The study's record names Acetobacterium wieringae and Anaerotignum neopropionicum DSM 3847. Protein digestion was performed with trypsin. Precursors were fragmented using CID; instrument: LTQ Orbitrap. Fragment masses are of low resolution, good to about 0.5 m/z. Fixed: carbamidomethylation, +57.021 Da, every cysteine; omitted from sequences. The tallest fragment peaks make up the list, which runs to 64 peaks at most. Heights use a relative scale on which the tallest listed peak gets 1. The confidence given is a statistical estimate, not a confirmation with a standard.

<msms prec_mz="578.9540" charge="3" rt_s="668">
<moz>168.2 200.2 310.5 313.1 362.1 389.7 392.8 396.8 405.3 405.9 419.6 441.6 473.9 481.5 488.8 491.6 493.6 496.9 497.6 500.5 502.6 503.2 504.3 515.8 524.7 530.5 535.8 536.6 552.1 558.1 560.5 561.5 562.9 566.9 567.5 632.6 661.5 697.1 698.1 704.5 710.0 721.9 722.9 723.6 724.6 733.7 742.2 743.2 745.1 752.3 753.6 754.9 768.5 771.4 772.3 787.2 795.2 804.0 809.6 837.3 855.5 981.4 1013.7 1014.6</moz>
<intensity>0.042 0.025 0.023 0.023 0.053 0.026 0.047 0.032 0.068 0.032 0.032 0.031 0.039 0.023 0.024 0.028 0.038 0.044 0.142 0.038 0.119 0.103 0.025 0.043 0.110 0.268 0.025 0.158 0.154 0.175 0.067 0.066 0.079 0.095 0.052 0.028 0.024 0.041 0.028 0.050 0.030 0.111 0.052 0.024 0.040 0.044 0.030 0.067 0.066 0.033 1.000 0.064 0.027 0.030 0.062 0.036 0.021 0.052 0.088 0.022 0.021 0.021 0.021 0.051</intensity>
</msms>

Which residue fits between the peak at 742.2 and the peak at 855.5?
For a gap of 113.3, the match is leucine or isoleucine (L/I), with residue mass 113.1.

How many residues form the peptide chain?
16 residues long.

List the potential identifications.
GATPSKAEIASHQM[+15.9949]YK (0.99)

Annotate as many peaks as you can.
* 497.6 = y8++
* 502.6 = y13+++
* 530.5 = b15+++ or y14-H2O+++
* 536.6 = y14+++
* 566.9 = b12-H2O++
* 661.5 = y11++
* 742.2 = b8
* 753.6 = y13++
* 804.0 = y14++
* 809.6 = y6
* 855.5 = b9

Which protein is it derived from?
Type II secretion system protein (FXB42_03750, A0A5D0WTF1, Acetobacterium wieringae), residues 98 to 113.

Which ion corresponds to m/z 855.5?
m/z 855.5 is labelled b9, which refers to the first 9 residues (GATPSKAEI), charge 1+.

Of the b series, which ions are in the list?
b8 and b9.

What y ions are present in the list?
y6, y8, y11, y13 and y14.